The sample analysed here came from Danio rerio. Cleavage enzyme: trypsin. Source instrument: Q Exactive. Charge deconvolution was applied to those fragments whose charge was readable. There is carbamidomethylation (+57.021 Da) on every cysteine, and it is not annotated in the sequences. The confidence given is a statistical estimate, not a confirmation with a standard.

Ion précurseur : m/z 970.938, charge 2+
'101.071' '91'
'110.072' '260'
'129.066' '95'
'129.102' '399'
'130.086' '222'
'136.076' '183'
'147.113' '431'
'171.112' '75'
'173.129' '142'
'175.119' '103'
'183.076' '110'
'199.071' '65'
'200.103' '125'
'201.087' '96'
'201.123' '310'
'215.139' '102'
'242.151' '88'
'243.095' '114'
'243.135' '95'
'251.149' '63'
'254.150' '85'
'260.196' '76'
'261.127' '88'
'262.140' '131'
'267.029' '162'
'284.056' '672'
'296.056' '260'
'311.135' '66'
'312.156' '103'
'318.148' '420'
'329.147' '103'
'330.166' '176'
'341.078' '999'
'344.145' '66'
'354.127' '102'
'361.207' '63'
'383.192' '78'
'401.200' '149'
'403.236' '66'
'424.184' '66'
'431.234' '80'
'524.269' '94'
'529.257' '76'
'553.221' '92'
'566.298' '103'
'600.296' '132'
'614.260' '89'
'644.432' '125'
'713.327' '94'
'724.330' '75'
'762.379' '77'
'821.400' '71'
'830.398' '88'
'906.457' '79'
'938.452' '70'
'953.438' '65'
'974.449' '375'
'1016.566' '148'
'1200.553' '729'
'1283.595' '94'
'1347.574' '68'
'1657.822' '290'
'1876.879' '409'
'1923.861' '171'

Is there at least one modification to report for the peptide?
Yes. On the peptide: oxidation on M3 and oxidation on M6.

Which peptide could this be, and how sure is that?
LGM[+15.9949]LYM[+15.9949]PEPDTHYVDK
Match probability: 99%
Other contenders: n/a

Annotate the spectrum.
| m/z | ion |
|---|---|
| 147.113 | y1 |
| 262.140 | y2 |
| 361.207 | y3 |
| 524.269 | y4 |
| 762.379 | y6 |
| 974.449 | y8 |
| 1200.553 | y10 |
| 1347.574 | y11 |
| 171.112 | b2 |
| 318.148 | b3 |
| 431.234 | b4 |
| 129.102 | y1-H2O |
| 130.086 | y1-NH3 |
| 1283.595 | y11-CH4SO |
| 254.150 | b3-CH4SO |
| 403.236 | a4 |
| 614.260 | int(PDTHY) |
| 713.327 | int(PDTHYV) |
| 110.072 | H immonium |
| 136.076 | Y immonium |

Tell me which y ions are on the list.
y1, y2, y3, y4, y6, y8, y10 and y11.

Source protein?
NADH dehydrogenase [ubiquinone] 1 alpha subcomplex subunit 10, mitochondrial (ndufa10, Q6PBM0), residues 81 to 96.

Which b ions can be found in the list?
b2, b3 and b4.